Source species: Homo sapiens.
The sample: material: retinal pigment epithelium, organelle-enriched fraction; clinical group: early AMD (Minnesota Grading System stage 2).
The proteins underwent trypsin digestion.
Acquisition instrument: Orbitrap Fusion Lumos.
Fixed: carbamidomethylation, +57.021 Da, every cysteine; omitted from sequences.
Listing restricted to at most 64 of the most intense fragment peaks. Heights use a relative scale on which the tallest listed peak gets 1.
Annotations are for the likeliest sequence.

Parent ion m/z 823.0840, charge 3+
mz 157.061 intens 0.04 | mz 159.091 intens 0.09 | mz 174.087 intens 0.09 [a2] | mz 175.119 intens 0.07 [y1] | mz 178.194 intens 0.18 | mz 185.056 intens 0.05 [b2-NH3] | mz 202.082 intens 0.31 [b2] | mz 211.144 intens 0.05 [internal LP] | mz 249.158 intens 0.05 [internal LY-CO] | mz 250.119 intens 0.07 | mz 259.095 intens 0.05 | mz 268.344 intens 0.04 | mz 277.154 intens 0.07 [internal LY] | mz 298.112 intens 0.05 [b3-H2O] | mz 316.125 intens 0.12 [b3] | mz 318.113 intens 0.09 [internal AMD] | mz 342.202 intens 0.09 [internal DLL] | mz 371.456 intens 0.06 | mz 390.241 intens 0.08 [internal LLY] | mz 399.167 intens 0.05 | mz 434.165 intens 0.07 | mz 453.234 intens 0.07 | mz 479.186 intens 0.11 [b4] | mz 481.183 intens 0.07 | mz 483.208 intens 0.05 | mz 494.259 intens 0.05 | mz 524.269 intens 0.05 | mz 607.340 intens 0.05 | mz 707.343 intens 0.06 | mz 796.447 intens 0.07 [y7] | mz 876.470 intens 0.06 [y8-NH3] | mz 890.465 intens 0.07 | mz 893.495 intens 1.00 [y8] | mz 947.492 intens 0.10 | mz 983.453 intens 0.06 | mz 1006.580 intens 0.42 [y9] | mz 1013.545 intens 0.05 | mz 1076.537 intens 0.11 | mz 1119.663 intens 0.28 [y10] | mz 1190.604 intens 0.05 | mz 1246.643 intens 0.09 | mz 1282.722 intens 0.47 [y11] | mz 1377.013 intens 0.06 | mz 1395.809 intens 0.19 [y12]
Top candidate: NSNYYAMDLLYILPTHIQAAR
Est. probability: 99%
Mods: none; Calculated monoisotopic mass: 2466.2366 Da; Error: -2.6 ppm; Matched intensity: 70%; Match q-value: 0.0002; Measured neutral mass: 2466.230 Da; Order not shown by the fragments: N1-S2, Y5-L9, T15-A20